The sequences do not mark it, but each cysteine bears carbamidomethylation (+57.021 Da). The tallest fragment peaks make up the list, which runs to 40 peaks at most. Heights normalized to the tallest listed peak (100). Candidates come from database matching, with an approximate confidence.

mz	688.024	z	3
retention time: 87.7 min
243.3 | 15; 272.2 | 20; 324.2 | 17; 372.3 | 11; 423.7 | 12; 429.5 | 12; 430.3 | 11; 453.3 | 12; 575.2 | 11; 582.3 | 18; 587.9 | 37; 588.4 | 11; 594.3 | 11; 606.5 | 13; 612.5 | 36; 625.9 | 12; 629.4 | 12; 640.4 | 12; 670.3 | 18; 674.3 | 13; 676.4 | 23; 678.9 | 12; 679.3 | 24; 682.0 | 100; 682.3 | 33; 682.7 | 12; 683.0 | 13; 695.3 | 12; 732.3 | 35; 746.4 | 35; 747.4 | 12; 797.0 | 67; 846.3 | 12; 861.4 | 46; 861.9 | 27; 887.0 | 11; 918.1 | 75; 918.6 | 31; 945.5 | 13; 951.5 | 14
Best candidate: QVIEEVNTVVNAATGGAHPR
Confidence: 0.99
Modified residues: none | Monoisotopic mass: 2061.0603 Da | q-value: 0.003 | Protein: Tr-type G domain-containing protein (AB1Y20_002218, A0AB34JAH3) | Precursor neutral mass: 2061.050 Da | Order not fixed by the main ion series: Q1-V2, V6-N7, T8-V10, N11-A13, G15-H18, P19-R20
Interpreted peaks:
y2: 272.2
b3-NH3: 324.2
b5-NH3: 582.3
y6: 594.3
y18+++: 612.5
y13++: 625.9
parent-H2O+++: 682.0
y7: 695.3
y15++: 732.3
y16++: 797.0
y17++: 861.4
b18-H2O++: 887.0
y18++: 918.1
y10: 951.5

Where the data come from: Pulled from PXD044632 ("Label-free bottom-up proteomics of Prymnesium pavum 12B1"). Sample species: Prymnesium parvum. Sample conditions: strain: 12B1; material: lyophilized cell pellet; extract: tryptic peptides (urea/SDS lysate). The protein sample was treated with trypsin for digestion. Mass spectrometer Orbitrap Fusion, fragmentation CID. Fragments were measured at unit resolution, so match them within 0.5 m/z.